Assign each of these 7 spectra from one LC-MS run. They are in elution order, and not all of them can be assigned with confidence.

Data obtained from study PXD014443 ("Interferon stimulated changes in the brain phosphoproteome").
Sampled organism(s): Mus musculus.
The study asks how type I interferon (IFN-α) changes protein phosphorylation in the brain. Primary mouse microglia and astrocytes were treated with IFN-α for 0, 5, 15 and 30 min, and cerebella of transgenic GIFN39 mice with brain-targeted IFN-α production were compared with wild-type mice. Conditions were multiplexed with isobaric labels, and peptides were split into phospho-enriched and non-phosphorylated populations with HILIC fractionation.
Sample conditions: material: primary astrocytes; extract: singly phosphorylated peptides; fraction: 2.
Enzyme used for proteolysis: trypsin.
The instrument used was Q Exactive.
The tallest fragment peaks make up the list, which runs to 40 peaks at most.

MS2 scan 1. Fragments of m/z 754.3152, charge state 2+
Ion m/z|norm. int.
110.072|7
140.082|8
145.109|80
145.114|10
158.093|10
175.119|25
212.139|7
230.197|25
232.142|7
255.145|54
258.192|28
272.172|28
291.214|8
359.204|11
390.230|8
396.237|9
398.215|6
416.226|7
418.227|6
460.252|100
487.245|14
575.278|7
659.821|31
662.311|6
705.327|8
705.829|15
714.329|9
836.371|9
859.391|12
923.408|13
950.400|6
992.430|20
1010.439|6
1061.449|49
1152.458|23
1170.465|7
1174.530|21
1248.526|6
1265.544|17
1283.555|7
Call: (itraq4)-LC(cam)S(ph)SSSSDTSPR
Assignment confidence: 0.99
Calculated monoisotopic mass: 1506.6143 Da
Precursor error: +1.0 ppm
Bond coverage: 10 of 11
From protein: Zinc finger C3HC-type protein 1 (Zc3hc1, Q80YV2)
Species: Mus musculus
Peak assignments: 145.11 (whole tag) | 158.09 (y1-NH3) | 175.12 (y1) | 230.20 (a1) | 255.15 (y2-NH3) | 258.19 (b1) | 272.17 (y2) | 359.20 (y3) | 390.23 (a2) | 418.23 (b2) | 460.25 (y4) | 487.25 (b3-H3PO4) | 575.28 (y5) | 662.31 (y6) | 705.33 (precursor-H3PO4²⁺) | 836.37 (y8) | 923.41 (y9) | 950.40 (b8-H3PO4) | 992.43 (y10-H3PO4) | 1152.46 (y11-H3PO4)

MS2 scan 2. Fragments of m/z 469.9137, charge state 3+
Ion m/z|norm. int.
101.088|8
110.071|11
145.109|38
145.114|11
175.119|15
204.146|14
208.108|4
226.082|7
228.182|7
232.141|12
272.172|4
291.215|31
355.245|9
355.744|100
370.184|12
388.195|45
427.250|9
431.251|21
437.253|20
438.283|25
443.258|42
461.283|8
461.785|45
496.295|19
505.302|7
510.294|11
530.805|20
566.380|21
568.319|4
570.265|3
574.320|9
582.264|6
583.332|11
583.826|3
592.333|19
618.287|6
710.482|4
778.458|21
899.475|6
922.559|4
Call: (itraq4)-SSS(ph)PDK(itraq4)FK(itraq4)
Assignment confidence: 0.85
Not ruled out: (itraq4)-SS(ph)SPDK(itraq4)FK(itraq4) [0.15]
The site of the modification is ambiguous.
Calculated monoisotopic mass: 1406.7172 Da
Precursor error: +1.5 ppm
Bond coverage: 5 of 7
From protein: Coiled-coil domain-containing protein 6 (Ccdc6, D3YZP9)
Species: Mus musculus
Peak assignments for the leading candidate: 145.11 (whole tag) | 204.15 (a1) | 232.14 (b1) | 291.22 (y1) | 355.74 (y3²⁺) | 388.20 (b3-H3PO4) | 437.25 (precursor-H3PO4³⁺) | 438.28 (y2) | 461.79 (y5²⁺) | 496.30 (y6-H3PO4²⁺) | 710.48 (y3) | 922.56 (y5)

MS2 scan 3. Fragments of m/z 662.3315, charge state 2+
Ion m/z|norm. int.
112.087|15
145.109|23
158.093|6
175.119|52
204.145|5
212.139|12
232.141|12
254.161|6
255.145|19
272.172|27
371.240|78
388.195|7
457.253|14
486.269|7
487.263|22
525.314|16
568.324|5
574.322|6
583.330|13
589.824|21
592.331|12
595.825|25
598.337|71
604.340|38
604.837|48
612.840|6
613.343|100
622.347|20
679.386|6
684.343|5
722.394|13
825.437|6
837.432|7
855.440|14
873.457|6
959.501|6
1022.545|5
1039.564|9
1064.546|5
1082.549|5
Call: (itraq4)-SSS(ph)VPRDVPR
Assignment confidence: 0.50
Not ruled out: (itraq4)-SS(ph)SVPRDVPR [0.45]
The site of the modification is ambiguous.
From protein: Microtubule organization protein AKNA (Akna, Q80VW7)
Species: Mus musculus
Peak assignments for the leading candidate: 112.09 (imm(R-NH3)) | 145.11 (whole tag) | 158.09 (y1-NH3) | 175.12 (y1) | 204.15 (a1) | 232.14 (b1) | 254.16 (y2-H2O) | 255.15 (y2-NH3) | 272.17 (y2) | 371.24 (y3) | 388.20 (b3-H3PO4) | 486.27 (y4) | 487.26 (b4-H3PO4) | 613.34 (precursor-H3PO4²⁺) | 722.39 (y6-NH3) | 855.44 (b7-H3PO4)

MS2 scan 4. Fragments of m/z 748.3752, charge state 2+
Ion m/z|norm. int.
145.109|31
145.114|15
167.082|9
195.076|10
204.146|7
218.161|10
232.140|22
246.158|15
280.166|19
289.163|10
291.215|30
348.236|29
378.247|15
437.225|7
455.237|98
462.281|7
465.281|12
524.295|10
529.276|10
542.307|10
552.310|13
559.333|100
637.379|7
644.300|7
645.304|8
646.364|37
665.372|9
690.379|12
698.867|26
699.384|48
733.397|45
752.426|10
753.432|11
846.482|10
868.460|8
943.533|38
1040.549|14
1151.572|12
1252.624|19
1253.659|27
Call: (itraq4)-SGPS(ph)PLSSPNGK(itraq4)
Assignment confidence: 0.99
Calculated monoisotopic mass: 1494.7323 Da
Precursor error: +2.4 ppm
Bond coverage: 10 of 11
From protein: Ankyrin repeat domain-containing protein 17 (Ankrd17, Q99NH0)
Species: Mus musculus
Peak assignments: 145.11 (whole tag) | 204.15 (a1) | 232.14 (b1) | 289.16 (b2) | 291.22 (y1) | 348.24 (y2) | 455.24 (b4-H3PO4) | 462.28 (y3) | 542.31 (y4-NH3) | 559.33 (y4) | 646.36 (y5) | 665.37 (b6-H3PO4) | 699.38 (precursor-H3PO4²⁺) | 733.40 (y6) | 846.48 (y7) | 943.53 (y8)

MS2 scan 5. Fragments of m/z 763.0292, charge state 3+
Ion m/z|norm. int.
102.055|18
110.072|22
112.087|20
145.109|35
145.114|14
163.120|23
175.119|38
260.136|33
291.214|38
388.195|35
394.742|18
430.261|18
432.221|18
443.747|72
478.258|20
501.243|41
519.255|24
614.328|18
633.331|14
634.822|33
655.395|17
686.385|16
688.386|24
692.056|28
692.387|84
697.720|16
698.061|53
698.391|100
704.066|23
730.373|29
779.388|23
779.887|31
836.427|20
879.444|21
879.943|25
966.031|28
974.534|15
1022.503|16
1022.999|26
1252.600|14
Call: (itraq4)-DTASLSTTPSES(ph)PRAQATSR
Assignment confidence: 0.90
Calculated monoisotopic mass: 2286.0611 Da
Precursor error: +2.0 ppm
Bond coverage: 6 of 19
From protein: Gephyrin (Gphn, Q8BUV3)
Species: Mus musculus
Peak assignments: 102.06 (imm(E)) | 112.09 (imm(R-NH3)) | 145.11 (whole tag) | 175.12 (y1) | 260.14 (b1) | 432.22 (b3) | 443.75 (y8²⁺) | 478.26 (y9-H3PO4²⁺) | 501.24 (b4-H2O) | 519.26 (b4) | 614.33 (b5-H2O) | 633.33 (y6) | 634.82 (y12-H3PO4²⁺) | 730.37 (precursor-H3PO4³⁺) | 779.39 (y15-H3PO4²⁺) | 779.89 (y15-H3PO4²⁺ iso1) | 879.44 (y17-H3PO4²⁺) | 879.94 (y17-H3PO4²⁺ iso1)

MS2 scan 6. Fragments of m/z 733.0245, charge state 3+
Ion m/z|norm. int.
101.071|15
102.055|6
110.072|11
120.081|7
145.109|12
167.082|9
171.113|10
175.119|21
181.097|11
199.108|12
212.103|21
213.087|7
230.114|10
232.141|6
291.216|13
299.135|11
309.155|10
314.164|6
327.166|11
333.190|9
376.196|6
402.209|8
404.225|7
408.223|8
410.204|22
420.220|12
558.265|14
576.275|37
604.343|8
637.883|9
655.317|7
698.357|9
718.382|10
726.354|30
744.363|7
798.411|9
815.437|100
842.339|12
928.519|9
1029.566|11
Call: (itraq4)-STSSS(ph)PAPTQTLPNSITQR
Assignment confidence: 0.65
Not ruled out: (itraq4)-STSS(ph)SPAPTQTLPNSITQR [0.30]
The site of the modification is ambiguous.
From protein: Treacle protein (Tcof1, O08784)
Species: Mus musculus
Peak assignments for the leading candidate: 101.07 (imm(Q)) | 145.11 (whole tag) | 171.11 (internal PT-CO) | 175.12 (y1) | 181.10 (internal PT-H2O) | 199.11 (internal PT) | 212.10 (internal PN) | 230.11 (internal TQ) | 232.14 (b1) | 299.14 (internal PNS) | 309.16 (internal PTQ-H2O) | 327.17 (internal PTQ) | 333.19 (b2) | 402.21 (b3-H2O) | 404.23 (y3) | 408.22 (y7²⁺) | 420.22 (b3) | 576.28 (b5-H3PO4) | 604.34 (y5) | 718.38 (y6) | 744.36 (b7-H3PO4) | 798.41 (y7-NH3) | 815.44 (y7) | 842.34 (b7) | 928.52 (y8) | 1029.57 (y9)

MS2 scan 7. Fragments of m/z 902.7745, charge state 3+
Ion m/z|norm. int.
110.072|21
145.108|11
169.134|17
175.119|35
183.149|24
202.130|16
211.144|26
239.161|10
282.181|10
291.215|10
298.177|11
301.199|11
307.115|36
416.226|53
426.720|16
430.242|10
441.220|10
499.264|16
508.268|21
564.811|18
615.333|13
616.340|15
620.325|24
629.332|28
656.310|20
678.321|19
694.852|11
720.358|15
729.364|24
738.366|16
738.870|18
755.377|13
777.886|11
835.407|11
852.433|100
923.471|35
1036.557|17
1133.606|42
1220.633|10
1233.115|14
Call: (itraq4)-GVDTVSRSS(ph)LEMSPLAPVTNHER
Assignment confidence: 0.60
Not ruled out: (itraq4)-GVDTVSRS(ph)SLEMSPLAPVTNHER [0.30]
The site of the modification is ambiguous.
From protein: Sodium channel protein type 5 subunit alpha (Scn5a, Q9JJV9)
Species: Mus musculus
Peak assignments for the leading candidate: 110.07 (imm(H)) | 145.11 (whole tag) | 175.12 (y1) | 183.15 (internal PL-CO) | 202.13 (b1) | 211.14 (internal PL) | 282.18 (internal PLA) | 298.18 (internal SPL) | 301.20 (b2) | 416.23 (b3) | 426.72 (y7²⁺) | 430.24 (b7²⁺) | 441.22 (y3) | 499.26 (b4-H2O) | 508.27 (b9-H3PO4²⁺) | 564.81 (b10-H3PO4²⁺) | 616.34 (b5) | 629.33 (b11-H3PO4²⁺) | 656.31 (y5) | 678.32 (b11²⁺) | 694.85 (b12-H3PO4²⁺) | 755.38 (y6) | 835.41 (y7-NH3) | 852.43 (y7) | 923.47 (y8) | 1036.56 (y9) | 1133.61 (y10) | 1220.63 (y11)